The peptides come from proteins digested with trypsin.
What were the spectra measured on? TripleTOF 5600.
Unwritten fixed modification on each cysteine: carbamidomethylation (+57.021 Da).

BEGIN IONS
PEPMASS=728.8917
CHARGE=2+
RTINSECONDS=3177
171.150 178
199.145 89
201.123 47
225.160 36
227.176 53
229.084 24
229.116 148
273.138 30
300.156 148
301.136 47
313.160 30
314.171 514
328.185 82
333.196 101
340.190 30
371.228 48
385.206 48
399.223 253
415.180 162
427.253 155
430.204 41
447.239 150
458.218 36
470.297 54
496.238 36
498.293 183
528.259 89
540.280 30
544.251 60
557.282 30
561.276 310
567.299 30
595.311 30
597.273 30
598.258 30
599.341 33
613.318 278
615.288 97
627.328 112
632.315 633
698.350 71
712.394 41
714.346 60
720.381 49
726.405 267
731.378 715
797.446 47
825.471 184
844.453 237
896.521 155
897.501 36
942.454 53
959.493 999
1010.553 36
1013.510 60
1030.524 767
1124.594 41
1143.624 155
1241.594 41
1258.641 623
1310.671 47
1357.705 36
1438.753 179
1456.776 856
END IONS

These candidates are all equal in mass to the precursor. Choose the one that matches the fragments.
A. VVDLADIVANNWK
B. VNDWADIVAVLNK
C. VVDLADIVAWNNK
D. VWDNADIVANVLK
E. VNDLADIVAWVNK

(A)
Matched b and y ions: 22 for A, 2 for B, 18 for C, 2 for D and 2 for E.

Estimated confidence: 99%
Ion assignments: a2 at 171.150 | b2 at 199.145 | DL-CO internal at 201.123 | DL internal at 229.116 | DLA internal at 300.156 | b3 at 314.171 | VDL internal at 328.185 | y2 at 333.196 | VDLA internal at 399.223 | DLAD internal at 415.180 | b4 at 427.253 | y3-NH3 at 430.204 | y3 at 447.239 | a5 at 470.297 | b5 at 498.293 | y4-NH3 at 544.251 | y4 at 561.276 | b6-H2O at 595.311 | b6 at 613.318 | y5-NH3 at 615.288 | y5 at 632.315 | y6-NH3 at 714.346 | precursor-NH3++ at 720.381 | b7 at 726.405 | y6 at 731.378 | b8 at 825.471 | y7 at 844.453 | b9 at 896.521 | y8-NH3 at 942.454 | y8 at 959.493 | b10 at 1010.553 | y9-NH3 at 1013.510 | y9 at 1030.524 | b11 at 1124.594 | y10 at 1143.624 | y11-NH3 at 1241.594 | y11 at 1258.641 | b12 at 1310.671 | y12 at 1357.705 | precursor at 1456.776